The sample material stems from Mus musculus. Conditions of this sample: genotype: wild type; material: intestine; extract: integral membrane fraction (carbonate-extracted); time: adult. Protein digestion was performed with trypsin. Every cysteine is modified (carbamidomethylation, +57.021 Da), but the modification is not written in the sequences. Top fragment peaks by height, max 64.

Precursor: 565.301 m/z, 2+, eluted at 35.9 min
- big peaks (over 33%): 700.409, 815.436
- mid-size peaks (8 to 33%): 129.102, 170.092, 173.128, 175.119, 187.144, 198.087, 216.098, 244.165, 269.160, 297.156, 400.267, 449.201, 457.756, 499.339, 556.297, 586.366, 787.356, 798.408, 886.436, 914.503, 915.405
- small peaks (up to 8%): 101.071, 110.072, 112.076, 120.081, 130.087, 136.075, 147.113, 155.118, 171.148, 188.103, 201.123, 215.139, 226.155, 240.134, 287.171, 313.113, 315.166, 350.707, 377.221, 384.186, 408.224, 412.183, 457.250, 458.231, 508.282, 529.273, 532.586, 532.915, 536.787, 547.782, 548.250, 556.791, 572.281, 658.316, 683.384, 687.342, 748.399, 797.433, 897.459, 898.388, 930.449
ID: GGTVDNSVRPK
Est. probability: 0.99
Elemental formula: C46H80N16O17
Monoisotopic mass: 1128.5887 Da
Bond coverage: 10 of 10
Precursor neutral mass: 1128.587 Da
Specificity: one end was not made by the enzyme
Residues whose order the peaks leave open: none
Marked peaks:
- 129.102: y1-H2O
- 130.087: y1-NH3
- 147.113: y1
- 173.128: internal-TV-CO
- 188.103: a3
- 198.087: b3-H2O
- 201.123: internal-TV
- 216.098: b3
- 226.155: y2-H2O
- 244.165: y2
- 287.171: a4
- 297.156: b4-H2O
- 315.166: b4
- 350.707: y6^2+
- 400.267: y3
- 408.224: y7^2+
- 412.183: b5-H2O
- 457.250: internal-NSVR
- 457.756: y8^2+
- 499.339: y4
- 508.282: y9^2+
- 536.787: y10^2+
- 556.297: prec-H2O^2+
- 556.791: prec-NH3^2+
- 586.366: y5
- 683.384: y6-NH3
- 700.409: y6
- 797.433: y7-H2O
- 798.408: y7-NH3
- 815.436: y7
- 886.436: b9
- 914.503: y8